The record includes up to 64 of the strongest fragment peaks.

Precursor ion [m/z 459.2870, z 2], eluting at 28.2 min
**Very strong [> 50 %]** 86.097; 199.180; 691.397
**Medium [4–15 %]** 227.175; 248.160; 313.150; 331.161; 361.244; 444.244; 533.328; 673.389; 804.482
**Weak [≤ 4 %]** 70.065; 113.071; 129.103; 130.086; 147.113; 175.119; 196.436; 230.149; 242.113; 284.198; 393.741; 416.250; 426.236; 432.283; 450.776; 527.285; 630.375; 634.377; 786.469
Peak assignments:
ion	m/z
imm. L/I	86.097
y(1)-H2O	129.103
y(1)-NH3	130.086
y(1)	147.113
a(2)	199.180
b(2)	227.175
y(2)-H2O	230.149
y(2)	248.160
b(3)	284.198
GTTA internal	331.161
y(3)	361.244
y(8)-H2O 2+	393.741
y(4)	432.283
p-NH3 2+	450.776
y(5)	533.328
y(6)	634.377
y(7)-H2O	673.389
y(7)	691.397
y(8)-H2O	786.469
y(8)	804.482
Candidate: LLGTTAITK
P(correct): 0.99
Formula: C41H76N10O13; Theoretical neutral mass: 916.5593 Da; Mass error: +0.1 ppm; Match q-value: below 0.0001; Source protein: non-reducing end alpha-L-arabinofuranosidase (SMACR_03542, A0A8S9A4T6); Taxon: Sordaria macrospora; Observed mass: 916.559 Da; Order not fixed by the main ion series: none

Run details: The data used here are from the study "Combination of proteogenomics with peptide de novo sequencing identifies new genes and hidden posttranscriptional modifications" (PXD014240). This sample is of Sordaria macrospora origin. Sample details: strain: R19027 (wild type); genotype: wild type; genome: PRJNA391581; material: mycelium; time: 7 days; medium: BMM liquid medium; method: trypsin digestion, pH 8. The digest was prepared with trypsin.